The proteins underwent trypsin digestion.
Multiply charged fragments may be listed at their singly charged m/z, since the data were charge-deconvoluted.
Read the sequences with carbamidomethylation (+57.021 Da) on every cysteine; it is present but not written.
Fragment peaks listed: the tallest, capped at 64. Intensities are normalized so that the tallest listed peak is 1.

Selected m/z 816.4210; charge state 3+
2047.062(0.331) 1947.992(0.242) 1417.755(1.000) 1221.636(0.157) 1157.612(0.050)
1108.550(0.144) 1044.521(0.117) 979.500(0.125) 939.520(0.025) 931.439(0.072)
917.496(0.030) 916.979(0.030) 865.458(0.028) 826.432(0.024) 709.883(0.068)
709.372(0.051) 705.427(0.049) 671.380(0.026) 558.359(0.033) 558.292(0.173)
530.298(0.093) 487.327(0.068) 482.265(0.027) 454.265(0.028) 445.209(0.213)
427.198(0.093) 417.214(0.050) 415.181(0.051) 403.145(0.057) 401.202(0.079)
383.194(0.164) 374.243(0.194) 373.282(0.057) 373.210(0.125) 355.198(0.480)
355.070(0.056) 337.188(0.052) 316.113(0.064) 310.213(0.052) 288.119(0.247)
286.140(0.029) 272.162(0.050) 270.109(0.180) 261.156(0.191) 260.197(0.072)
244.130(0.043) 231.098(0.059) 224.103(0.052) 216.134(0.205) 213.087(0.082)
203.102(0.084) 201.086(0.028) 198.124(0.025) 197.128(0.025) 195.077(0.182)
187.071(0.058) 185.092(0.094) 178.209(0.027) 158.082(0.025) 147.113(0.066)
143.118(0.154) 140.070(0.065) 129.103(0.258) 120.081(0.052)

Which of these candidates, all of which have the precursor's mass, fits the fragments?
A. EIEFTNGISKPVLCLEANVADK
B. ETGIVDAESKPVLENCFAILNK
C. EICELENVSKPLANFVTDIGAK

Choice B, ETGIVDAESKPVLENCFAILNK. Matched b and y ion counts: 1 for A, 18 for B and 1 for C.

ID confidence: very strong
Annotated peaks: 120.08: F immonium, 129.10: y1-H2O, 147.11: y1, 187.07: internal DA, 197.13: internal PV, 198.12: internal SK-H2O, 201.09: internal AE, 203.10: a2, 213.09: b2-H2O, 216.13: internal SK, 231.10: b2, 244.13: y2-NH3, 261.16: y2, 270.11: b3-H2O, 272.16: internal TGI, 286.14: internal VDA, 288.12: b3, 310.21: internal PVL, 316.11: internal DAE, 373.21: a4, 374.24: y3, 383.19: b4-H2O, 401.20: b4, 403.15: internal DAES, 415.18: internal VDAE, 482.27: b5-H2O, 487.33: y4, 558.36: y5, 705.43: y6, 709.37: y12++, 865.46: y7, 916.98: y16++, 979.50: y8, 1108.55: y9, 1221.64: y10, 1417.76: y12, 1947.99: y17, 2047.06: y18